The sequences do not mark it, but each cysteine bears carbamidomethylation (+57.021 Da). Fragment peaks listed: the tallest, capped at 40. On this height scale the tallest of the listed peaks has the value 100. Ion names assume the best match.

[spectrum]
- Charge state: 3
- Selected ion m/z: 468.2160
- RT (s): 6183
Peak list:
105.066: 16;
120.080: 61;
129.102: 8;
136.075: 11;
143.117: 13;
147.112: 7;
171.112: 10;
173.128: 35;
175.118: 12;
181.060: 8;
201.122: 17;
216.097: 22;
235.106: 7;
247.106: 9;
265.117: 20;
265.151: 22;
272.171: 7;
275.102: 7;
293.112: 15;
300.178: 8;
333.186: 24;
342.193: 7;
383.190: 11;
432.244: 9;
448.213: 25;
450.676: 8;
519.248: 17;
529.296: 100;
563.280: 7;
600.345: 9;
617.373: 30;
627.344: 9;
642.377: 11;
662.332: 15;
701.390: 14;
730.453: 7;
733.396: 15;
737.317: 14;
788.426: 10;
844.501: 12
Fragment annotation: 175.118 = y1+ | 333.186 = y3+ | 448.213 = y4+ | 519.248 = y5+ | 737.317 = b8+ | 216.097 = y4-NH3++ | 120.080 = imm. F
ID: GDGHIAADFADGTR
Confidence: 90%
Modifications: none | Chemical formula: C58H87N19O22 | Calculated monoisotopic mass: 1401.6273 Da | Explained intensity: 26% | Bonds covered: 5 of 13 | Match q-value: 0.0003 | Neutral mass: 1401.626 Da | Order taken from the database: G1-D8, G12-T13

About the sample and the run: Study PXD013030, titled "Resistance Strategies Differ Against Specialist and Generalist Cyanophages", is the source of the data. The sample: organism: Synechococcus; treatment: cyanophage infection. The peptides result from digestion with trypsin. Which instrument and fragmentation? Q Exactive and HCD.